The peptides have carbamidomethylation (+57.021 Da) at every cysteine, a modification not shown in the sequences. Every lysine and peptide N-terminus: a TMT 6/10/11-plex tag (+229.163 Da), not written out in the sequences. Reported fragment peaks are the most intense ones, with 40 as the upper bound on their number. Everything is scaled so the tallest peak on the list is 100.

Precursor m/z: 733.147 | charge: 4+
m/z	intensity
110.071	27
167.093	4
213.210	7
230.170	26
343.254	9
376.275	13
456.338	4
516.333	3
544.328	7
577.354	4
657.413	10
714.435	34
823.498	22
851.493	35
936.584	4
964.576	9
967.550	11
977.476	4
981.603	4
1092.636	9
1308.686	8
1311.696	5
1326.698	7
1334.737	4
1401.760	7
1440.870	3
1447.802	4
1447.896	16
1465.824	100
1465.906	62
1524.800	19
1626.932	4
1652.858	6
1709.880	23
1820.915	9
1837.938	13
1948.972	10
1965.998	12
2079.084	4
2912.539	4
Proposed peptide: TNVLGHLQQGGAPTPFDRNYGTK
Assignment confidence: firm
Intensity explained: 57% | Bonds covered: 13 of 22 | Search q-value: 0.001 | Protein match: ATP-dependent 6-phosphofructokinase, liver type (PFKL, P17858) | Location: 655-677 | Organism: Homo sapiens | Precursor neutral mass: 2928.559 Da
Interpreted peaks:
  110.071 immonium H
  230.170 whole tag
  376.275 y1
  516.333 a3
  544.328 b3
  657.413 b4
  714.435 b5
  823.498 a6
  851.493 b6
  936.584 a7
  964.576 b7
  967.550 y6
  1092.636 b8
  1308.686 y9-H2O
  1326.698 y9
  1334.737 b11
  1524.800 y11
  1652.858 y13
  1709.880 y14
  1820.915 y15-NH3
  1837.938 y15
  1948.972 y16-NH3
  1965.998 y16
  2079.084 y17

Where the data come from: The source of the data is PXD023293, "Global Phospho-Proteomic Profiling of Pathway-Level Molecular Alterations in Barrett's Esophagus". The specimen is from Homo sapiens. Sample details: material: esophageal biopsy; multiplexed: Barrett's esophagus, paired adjacent normal and non-Barrett's control biopsies. Proteins were proteolysed with trypsin. The data come from Q Exactive HF-X. Fragment m/z values are singly charged equivalents where a charge could be assigned, and as recorded otherwise.